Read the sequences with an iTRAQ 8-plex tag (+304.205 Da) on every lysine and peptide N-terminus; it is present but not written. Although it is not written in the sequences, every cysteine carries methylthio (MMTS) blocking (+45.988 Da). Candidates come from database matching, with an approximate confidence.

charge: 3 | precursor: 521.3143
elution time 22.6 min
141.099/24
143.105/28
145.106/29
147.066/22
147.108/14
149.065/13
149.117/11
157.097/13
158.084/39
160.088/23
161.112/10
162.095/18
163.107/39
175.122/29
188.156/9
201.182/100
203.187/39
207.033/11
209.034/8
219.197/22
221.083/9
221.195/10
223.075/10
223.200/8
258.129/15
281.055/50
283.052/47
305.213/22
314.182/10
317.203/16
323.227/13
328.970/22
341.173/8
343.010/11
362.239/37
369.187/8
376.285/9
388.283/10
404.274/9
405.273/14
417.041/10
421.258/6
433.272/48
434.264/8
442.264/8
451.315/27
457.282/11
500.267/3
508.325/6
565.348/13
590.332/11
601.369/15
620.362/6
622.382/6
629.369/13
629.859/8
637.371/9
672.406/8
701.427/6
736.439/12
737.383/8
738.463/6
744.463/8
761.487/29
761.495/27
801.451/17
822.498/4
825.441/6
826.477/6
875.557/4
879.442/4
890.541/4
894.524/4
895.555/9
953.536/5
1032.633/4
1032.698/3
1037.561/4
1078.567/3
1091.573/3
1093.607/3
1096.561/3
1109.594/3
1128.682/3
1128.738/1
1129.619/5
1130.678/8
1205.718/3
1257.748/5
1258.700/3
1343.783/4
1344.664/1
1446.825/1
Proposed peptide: GAPAAEPGKR (prob. 99%)
Modified residues: only the fixed ones | Calculated mass: 1560.9197 Da | Matched intensity: 16% | Cleavages seen: 7 of 9 | Protein match: Inhibitor of nuclear factor kappa-B kinase-interacting protein (IKBIP, Q70UQ0) | Order not fixed by the main ion series: P7-K9
Peak identities: 175.122 is y1 | 362.239 is b1 | 433.272 is b2 | 565.348 is y8^2 | 601.369 is b4 | 672.406 is b5 | 761.495 is y4 | 801.451 is b6 | 890.541 is y5 | 1032.633 is y7

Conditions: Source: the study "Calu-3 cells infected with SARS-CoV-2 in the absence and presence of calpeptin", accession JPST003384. organism=Homo sapiens. Experimental condition: strain: Calu-3; material: cells. The digest was prepared with trypsin. The instrument used was TripleTOF 5600.